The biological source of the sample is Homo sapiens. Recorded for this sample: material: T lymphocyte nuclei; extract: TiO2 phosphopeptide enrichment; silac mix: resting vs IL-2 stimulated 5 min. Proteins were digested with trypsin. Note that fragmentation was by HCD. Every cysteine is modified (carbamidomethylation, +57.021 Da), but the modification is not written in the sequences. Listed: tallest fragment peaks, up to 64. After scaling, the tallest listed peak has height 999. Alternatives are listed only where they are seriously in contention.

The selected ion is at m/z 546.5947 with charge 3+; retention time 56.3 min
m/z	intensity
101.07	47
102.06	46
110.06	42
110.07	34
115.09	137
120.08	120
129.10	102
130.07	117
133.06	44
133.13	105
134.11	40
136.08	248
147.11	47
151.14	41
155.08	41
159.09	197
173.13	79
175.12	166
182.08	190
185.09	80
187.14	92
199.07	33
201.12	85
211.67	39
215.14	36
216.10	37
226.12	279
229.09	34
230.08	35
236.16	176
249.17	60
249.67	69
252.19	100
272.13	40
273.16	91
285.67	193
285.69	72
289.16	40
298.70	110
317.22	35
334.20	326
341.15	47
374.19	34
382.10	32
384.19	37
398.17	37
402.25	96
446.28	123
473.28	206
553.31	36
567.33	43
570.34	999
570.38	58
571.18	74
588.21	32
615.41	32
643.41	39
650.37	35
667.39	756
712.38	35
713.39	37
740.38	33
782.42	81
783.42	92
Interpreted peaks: y1 +R at 175.12; y2 +N at 289.16; y3 +L at 402.25; y4 +A at 473.28; y5 +P at 570.34; y5²⁺ at 285.67; y6 +P at 667.39; y6²⁺ at 334.20; y7 +D at 782.42; b4 at 384.19; y2-NH3 at 272.13; y5-NH3 at 553.31; y6-NH3 at 650.37; internal GP at 155.08; internal PQ at 226.12; internal ND at 230.08; internal PQN[Deamidated] at 341.15; internal GPQN[Deamidated] at 398.17; Imm-Q at 101.07; Imm-W at 159.09
Candidates, best first: {"TGPQN[Deamidated]GWNDPPALNR": "85%", "TGPQNGWN[Deamidated]DPPALNR": "10%"}
Explained intensity: 54% | Bond coverage: 8 of 14 | From protein: Protein transport protein Sec31A (SEC31A, O94979) | Protein positions: 989-1003 | Species: Homo sapiens